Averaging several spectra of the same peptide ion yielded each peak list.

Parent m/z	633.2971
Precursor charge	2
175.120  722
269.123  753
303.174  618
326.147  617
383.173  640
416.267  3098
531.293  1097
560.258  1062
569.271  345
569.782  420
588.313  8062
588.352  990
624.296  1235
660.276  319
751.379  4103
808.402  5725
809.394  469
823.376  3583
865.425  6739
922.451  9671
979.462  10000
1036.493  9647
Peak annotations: y1 (175.12) | b4-H2O (269.12) | y2 (303.17) | b5-H2O (326.15) | b6-H2O (383.17) | y3 (416.27) | y4 (531.29) | y12-H2O++ (560.26) | y12++ (569.27) | y12++ iso1 (569.78) | y5 (588.31) | parent-H2O++ (624.30) | b9-H2O (660.28) | y6 (751.38) | y7 (808.40) | y7 iso1 (809.39) | y8 (865.43) | y9 (922.45) | y10 (979.46) | y11 (1036.49)
Matches: {"GATGGGGGYGDLQR": "confident, 99%"}
Order not shown by the fragments: G1-A2

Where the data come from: This sample is of Zea mays origin. Note that fragmentation was by CID.